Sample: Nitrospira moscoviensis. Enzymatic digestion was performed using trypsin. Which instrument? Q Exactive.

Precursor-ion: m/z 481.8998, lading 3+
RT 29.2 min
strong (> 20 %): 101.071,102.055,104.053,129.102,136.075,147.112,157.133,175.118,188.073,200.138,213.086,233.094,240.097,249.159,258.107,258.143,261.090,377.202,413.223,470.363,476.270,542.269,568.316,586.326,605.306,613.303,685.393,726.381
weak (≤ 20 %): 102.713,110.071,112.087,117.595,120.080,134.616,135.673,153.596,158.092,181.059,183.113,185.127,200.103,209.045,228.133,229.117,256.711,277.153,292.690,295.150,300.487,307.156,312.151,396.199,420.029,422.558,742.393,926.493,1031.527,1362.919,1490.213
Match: MEQETVLAETHR [99%]
Mods: none
Elemental formula: C59H98N18O22S
Calculated mass: 1442.6824 Da
Mass error: -3.3 ppm
Explained intensity: 40%
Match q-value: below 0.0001
Measured neutral mass: 1442.678 Da
Stretches of unproven order: M1-E2, Q3-E4, T5-V6, T10-H11
Fragment matches: Imm-Q at 101.07, Imm-E at 102.06, Imm-M at 104.05, Imm-H at 110.07, Imm-R-17 at 112.09, y1-17 at 158.09, y1 at 175.12, a2 at 233.09, b2 at 261.09, y2-17 at 295.15, y5^2+ at 307.16, y3-17 at 396.20, y3 at 413.22, y4 at 542.27, y5 at 613.30, y6 at 726.38, y8 at 926.49